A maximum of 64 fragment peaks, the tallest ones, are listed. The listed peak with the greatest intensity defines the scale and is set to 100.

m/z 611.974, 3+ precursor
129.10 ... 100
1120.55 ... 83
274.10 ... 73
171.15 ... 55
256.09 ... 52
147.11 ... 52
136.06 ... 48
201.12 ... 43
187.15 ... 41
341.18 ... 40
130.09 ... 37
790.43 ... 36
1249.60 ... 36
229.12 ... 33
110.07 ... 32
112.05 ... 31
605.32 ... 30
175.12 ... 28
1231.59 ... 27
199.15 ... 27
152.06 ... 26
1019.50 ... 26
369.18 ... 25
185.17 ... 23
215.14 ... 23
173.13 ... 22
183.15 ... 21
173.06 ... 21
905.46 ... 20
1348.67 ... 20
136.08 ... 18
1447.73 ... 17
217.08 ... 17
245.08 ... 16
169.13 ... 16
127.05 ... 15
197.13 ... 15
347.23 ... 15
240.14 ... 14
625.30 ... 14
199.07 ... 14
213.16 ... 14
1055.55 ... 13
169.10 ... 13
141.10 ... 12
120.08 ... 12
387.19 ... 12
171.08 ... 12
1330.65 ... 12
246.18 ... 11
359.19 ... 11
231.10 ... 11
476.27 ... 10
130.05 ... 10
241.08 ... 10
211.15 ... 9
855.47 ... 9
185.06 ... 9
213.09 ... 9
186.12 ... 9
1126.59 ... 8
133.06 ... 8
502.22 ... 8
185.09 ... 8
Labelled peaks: 129.10 -> y1-H2O; 130.09 -> y1-NH3; 147.11 -> y1; 171.15 -> internal-VV-CO; 173.06 -> b2; 173.13 -> internal-TV-CO; 185.17 -> internal-LV-CO; 186.12 -> internal-GK; 187.15 -> internal-TL-CO; 197.13 -> internal-TL-H2O; 199.07 -> internal-DT-H2O; 199.15 -> internal-VV; 201.12 -> internal-TV; 213.09 -> internal-ET-H2O; 213.16 -> internal-LV; 215.14 -> internal-TL; 217.08 -> internal-DT; 229.12 -> internal-VE; 231.10 -> internal-ET; 246.18 -> y2; 256.09 -> b3-H2O; 274.10 -> b3; 347.23 -> y3; 359.19 -> a4; 369.18 -> b4-H2O; 387.19 -> b4; 476.27 -> y4; 605.32 -> y5; 625.30 -> y11++; 790.43 -> y7; 905.46 -> y8; 1019.50 -> y9; 1120.55 -> y10; 1231.59 -> y11-H2O; 1249.60 -> y11; 1330.65 -> y12-H2O; 1348.67 -> y12; 1447.73 -> y13
Sequence: GDTLVVETNDGKEETVK
Assignment confidence: confident, 99%
Modified residues: none
Molecular formula: C76H128N20O32
Calculated mass: 1832.9004 Da
Explained intensity: 71%
Cleavages seen: 14 of 16
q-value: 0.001
Precursor neutral mass: 1832.900 Da
Order not fixed by the main ion series: G1-D2, G11-K12

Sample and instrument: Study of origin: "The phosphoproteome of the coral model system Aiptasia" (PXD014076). Sampled organism(s): Exaiptasia diaphana. Conditions of this sample: material: whole anemones; extract: TiO2 phosphopeptide enrichment after high pH fractionation. Proteins were digested with trypsin. Processing: isotope clusters collapsed and converted to charge 1; other peaks left as measured.